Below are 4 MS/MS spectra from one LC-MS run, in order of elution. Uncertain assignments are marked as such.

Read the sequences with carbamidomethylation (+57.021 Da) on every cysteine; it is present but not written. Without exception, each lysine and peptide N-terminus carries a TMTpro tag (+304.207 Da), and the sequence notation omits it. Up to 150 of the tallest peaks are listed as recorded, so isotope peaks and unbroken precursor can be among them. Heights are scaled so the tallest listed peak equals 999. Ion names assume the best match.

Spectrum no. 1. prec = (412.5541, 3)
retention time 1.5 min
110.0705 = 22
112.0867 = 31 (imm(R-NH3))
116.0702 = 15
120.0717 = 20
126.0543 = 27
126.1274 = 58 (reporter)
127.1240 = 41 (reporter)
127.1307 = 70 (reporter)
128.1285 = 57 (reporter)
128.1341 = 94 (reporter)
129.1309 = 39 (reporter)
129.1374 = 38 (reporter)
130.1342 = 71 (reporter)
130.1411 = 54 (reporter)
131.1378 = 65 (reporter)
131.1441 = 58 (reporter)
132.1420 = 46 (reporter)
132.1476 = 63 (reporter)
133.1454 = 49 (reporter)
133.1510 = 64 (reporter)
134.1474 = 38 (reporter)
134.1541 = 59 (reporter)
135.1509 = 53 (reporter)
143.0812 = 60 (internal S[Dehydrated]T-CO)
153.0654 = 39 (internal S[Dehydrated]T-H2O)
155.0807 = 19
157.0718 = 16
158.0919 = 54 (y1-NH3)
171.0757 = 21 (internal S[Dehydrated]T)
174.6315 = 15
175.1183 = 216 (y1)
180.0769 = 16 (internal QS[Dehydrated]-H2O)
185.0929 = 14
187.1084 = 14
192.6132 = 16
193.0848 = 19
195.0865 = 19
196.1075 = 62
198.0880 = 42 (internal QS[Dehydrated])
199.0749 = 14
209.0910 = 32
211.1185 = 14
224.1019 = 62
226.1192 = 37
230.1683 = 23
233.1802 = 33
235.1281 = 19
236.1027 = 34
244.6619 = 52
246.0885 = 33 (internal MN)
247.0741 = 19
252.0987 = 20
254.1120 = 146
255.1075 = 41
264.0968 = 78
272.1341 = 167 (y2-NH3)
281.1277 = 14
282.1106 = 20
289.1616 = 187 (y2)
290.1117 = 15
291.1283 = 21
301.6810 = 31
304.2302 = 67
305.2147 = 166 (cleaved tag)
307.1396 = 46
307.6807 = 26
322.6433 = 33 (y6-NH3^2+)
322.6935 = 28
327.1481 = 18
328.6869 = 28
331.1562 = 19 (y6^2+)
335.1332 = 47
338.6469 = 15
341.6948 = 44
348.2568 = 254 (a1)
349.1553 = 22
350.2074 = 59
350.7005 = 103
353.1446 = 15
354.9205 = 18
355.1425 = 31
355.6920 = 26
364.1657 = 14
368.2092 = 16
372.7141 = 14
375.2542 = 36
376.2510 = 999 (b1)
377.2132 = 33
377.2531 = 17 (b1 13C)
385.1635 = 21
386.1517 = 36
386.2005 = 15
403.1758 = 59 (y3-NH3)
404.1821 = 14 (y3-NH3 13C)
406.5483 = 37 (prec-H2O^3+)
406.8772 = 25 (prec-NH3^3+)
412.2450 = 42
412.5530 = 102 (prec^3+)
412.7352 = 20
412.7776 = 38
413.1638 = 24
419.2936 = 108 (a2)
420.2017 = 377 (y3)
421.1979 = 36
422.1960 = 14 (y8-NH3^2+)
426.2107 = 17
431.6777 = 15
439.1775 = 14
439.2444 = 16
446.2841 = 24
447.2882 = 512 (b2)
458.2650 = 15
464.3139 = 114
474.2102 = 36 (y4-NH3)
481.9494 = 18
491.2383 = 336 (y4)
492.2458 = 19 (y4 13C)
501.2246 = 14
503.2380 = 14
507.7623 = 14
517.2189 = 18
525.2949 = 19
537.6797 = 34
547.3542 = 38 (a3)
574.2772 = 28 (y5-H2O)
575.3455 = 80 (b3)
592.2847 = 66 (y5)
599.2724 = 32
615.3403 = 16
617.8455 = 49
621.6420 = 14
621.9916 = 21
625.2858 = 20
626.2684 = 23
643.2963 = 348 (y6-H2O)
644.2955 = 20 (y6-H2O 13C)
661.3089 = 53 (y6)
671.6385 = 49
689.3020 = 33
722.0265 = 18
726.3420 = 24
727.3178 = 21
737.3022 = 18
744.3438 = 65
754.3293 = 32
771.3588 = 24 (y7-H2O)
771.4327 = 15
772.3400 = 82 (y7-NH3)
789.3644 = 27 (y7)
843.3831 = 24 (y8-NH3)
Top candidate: AAQS[Dehydrated]TAMNR
Certainty: favoured
Also possible: AAQST[Dehydrated]AMNR - outside chance
The doubt is over which residue is modified.
Source protein: Vesicle-fusing ATPase (NSF, P46459)
Location: 447-455
Species: Homo sapiens

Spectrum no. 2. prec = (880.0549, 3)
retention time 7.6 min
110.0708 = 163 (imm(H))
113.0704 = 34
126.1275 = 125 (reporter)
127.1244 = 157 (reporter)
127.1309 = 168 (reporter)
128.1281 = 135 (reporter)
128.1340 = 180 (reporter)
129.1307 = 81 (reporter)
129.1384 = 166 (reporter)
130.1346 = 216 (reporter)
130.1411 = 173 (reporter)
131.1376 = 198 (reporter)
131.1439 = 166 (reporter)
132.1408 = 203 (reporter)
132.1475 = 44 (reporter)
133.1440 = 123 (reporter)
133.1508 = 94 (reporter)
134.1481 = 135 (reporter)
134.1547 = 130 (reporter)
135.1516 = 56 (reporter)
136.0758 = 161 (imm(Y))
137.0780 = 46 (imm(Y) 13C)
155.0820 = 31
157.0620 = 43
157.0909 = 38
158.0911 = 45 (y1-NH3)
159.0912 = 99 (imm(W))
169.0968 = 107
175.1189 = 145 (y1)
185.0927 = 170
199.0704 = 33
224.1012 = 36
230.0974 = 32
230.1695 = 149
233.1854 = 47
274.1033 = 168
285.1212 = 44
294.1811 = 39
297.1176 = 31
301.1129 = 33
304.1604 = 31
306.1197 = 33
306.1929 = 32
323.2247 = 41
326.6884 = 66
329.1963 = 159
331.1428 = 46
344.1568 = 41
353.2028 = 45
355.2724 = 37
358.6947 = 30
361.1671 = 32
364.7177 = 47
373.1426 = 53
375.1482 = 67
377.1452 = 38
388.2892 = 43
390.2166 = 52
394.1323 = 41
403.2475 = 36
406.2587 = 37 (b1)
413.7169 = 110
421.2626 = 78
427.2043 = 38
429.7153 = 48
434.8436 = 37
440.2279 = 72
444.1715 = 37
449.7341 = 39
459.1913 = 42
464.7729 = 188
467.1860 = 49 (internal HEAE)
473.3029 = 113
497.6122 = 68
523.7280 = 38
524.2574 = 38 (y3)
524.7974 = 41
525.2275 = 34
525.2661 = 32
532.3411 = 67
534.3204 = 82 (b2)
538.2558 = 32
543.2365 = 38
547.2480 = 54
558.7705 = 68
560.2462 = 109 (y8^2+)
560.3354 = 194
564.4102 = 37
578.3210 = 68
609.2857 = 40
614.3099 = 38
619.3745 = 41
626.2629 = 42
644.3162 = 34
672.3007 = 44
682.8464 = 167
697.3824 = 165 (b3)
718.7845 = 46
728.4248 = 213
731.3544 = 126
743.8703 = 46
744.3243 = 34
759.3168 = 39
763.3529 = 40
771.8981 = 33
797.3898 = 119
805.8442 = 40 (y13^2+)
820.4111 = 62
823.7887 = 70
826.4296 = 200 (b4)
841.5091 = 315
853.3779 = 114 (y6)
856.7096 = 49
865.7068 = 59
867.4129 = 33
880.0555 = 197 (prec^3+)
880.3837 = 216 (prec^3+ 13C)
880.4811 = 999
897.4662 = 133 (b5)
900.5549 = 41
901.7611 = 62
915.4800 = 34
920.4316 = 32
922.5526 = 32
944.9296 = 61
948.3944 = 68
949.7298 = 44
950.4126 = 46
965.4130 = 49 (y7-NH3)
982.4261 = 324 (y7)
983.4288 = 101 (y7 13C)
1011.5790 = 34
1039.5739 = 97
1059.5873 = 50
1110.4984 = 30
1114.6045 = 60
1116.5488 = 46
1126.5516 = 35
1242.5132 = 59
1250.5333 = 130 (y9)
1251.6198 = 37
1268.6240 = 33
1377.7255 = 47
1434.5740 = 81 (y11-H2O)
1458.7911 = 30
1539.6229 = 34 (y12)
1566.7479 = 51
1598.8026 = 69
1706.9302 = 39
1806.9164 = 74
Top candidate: TQYEAMASSN[Deamidated]MHEAEEWYR
Certainty: outside chance

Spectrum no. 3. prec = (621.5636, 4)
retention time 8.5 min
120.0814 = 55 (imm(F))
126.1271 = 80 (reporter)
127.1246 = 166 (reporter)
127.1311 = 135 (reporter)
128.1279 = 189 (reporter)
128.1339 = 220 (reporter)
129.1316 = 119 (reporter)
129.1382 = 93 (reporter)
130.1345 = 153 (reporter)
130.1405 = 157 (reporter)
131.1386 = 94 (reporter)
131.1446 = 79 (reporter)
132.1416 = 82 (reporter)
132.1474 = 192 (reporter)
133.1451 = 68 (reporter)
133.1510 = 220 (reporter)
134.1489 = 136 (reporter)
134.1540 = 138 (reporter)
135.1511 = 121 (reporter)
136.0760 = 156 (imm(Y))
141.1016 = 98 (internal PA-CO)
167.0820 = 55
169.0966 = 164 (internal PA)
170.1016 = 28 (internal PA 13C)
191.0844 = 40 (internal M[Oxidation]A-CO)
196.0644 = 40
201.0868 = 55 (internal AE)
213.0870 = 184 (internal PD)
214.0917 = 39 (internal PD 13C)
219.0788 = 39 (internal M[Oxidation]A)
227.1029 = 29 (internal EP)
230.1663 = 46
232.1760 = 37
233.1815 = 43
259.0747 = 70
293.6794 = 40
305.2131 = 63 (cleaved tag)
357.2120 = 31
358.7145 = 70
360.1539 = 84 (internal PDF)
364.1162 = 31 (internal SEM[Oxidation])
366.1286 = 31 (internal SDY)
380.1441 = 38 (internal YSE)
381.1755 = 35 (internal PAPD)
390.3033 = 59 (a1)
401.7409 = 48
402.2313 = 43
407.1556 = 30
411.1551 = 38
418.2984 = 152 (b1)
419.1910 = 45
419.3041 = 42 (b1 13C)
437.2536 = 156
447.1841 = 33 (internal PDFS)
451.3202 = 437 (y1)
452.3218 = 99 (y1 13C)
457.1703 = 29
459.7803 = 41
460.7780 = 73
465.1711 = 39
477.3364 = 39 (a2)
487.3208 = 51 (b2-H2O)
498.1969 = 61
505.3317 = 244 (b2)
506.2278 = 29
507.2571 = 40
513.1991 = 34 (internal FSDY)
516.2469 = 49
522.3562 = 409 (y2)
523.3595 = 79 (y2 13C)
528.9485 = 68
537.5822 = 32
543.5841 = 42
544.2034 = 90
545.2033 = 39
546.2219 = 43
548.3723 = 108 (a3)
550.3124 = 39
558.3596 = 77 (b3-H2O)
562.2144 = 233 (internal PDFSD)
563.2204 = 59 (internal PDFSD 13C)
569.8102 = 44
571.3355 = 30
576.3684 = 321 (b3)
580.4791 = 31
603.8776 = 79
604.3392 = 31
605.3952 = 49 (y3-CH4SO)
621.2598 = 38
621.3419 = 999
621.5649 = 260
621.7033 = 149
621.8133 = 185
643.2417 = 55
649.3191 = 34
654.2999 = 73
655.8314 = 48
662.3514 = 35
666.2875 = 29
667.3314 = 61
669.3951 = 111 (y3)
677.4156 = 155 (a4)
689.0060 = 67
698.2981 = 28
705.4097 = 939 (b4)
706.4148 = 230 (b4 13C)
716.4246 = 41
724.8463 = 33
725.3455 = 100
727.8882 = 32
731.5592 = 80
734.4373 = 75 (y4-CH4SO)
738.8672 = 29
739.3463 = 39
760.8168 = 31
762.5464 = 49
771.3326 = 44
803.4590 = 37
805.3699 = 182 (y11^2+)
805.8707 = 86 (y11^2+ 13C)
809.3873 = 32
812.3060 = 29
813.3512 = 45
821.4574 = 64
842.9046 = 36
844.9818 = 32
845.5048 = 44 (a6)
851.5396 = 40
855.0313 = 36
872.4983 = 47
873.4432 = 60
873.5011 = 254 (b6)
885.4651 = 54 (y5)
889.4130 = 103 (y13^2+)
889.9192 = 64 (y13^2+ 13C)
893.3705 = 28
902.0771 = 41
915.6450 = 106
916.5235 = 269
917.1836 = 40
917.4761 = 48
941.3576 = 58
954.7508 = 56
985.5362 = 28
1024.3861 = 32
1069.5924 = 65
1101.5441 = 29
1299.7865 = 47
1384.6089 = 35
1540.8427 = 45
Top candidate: LSAEPAPDFSDYSEM[Oxidation]AK selected as M+1
Certainty: secure
Modifications: oxidation on M15
Elemental formula: C97[13C]14H170N20[15N]4O37S
Source protein: Reticulon-4 (RTN4, Q9NQC3)
Location: 707-723
Species: Homo sapiens

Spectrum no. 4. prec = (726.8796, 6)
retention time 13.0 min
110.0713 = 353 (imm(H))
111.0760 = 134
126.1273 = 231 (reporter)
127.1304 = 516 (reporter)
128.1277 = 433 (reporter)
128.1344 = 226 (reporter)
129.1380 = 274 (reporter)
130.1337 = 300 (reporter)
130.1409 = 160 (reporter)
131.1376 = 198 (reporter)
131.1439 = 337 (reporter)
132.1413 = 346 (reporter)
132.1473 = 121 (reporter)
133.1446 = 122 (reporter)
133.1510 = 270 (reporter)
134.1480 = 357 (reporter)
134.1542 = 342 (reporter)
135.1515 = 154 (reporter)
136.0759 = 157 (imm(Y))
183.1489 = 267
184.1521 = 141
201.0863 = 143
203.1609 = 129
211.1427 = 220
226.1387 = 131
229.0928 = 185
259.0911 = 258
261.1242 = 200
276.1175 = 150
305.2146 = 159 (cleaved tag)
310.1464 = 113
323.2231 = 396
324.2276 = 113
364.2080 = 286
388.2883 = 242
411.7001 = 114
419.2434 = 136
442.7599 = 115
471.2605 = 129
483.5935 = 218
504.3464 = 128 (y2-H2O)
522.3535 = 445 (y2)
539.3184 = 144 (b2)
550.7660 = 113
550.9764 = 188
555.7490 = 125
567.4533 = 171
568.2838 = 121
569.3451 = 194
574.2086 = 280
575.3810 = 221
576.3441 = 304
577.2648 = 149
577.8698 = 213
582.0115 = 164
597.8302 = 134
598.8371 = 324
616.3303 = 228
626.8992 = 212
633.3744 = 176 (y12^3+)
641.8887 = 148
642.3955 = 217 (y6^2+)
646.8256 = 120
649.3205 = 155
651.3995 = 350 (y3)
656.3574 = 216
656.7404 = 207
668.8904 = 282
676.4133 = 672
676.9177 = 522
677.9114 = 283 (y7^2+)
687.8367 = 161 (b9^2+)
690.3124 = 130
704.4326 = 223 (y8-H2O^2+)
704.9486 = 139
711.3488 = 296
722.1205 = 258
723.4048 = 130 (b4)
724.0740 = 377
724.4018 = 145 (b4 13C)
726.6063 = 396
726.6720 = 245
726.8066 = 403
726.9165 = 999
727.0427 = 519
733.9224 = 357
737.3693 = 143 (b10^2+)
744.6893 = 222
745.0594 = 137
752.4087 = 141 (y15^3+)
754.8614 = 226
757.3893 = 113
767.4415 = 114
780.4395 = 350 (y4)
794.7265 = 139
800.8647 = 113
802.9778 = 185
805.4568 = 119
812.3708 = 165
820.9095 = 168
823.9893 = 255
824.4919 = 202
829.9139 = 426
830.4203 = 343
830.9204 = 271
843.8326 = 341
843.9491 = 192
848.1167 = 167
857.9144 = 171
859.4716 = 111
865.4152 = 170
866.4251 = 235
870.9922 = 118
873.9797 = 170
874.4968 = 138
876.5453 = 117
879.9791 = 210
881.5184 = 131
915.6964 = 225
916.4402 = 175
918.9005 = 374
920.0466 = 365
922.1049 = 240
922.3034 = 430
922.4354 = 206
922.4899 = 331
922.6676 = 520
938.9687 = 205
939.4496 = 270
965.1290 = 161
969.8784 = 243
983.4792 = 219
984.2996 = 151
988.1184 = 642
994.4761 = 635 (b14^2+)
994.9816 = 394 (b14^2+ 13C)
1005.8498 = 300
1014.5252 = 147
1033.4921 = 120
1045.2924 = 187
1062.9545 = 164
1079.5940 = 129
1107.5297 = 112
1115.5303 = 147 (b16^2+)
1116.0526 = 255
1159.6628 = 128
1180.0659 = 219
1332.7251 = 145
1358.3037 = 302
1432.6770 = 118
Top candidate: SFPSYYTSHVQEEQIEVEETIEAAKAEEAK selected as M+1
Certainty: probable
Modifications: only the fixed ones
Elemental formula: C175[13C]21H303N39[15N]6O65
Source protein: Neurofilament light polypeptide (NEFL, P07196)
Location: 438-467
Species: Homo sapiens

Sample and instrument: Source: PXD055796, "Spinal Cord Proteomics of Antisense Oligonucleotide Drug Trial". Taxonomy: Homo sapiens. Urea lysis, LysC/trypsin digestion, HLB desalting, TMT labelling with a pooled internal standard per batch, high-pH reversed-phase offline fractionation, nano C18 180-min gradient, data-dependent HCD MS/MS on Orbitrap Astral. Recorded for this sample: run type: fraction series; material: spinal cord tissue; extract: high-pH reversed-phase peptide fraction; fraction: 60. The protein sample was treated with trypsin for digestion. Measured on Orbitrap Astral (HCD).